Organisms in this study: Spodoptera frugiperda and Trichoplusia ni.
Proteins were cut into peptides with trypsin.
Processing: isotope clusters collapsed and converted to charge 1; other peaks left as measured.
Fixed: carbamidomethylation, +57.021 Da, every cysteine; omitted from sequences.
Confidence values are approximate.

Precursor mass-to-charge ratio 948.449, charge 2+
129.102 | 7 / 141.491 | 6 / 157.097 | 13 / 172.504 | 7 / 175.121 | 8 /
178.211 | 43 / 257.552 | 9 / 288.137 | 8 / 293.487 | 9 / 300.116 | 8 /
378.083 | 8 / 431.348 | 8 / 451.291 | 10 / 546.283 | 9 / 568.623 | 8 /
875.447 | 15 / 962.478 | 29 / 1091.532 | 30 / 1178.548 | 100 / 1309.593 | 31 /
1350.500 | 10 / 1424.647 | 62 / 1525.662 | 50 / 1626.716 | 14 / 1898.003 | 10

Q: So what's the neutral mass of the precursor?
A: It is 1894.883 Da, since (m/z − 1.00728) × 2 gives that value.

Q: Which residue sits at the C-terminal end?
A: Arginine, i.e. R.

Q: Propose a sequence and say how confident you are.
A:
  GVLTTDMSESSIEELER, 99%

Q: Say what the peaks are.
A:
| m/z | ion |
|---|---|
| 129.102 | a2 |
| 157.097 | b2 |
| 175.121 | y1 |
| 546.283 | y4 |
| 875.447 | y7 |
| 962.478 | y8 |
| 1091.532 | y9 |
| 1178.548 | y10 |
| 1309.593 | y11 |
| 1424.647 | y12 |
| 1525.662 | y13 |
| 1626.716 | y14 |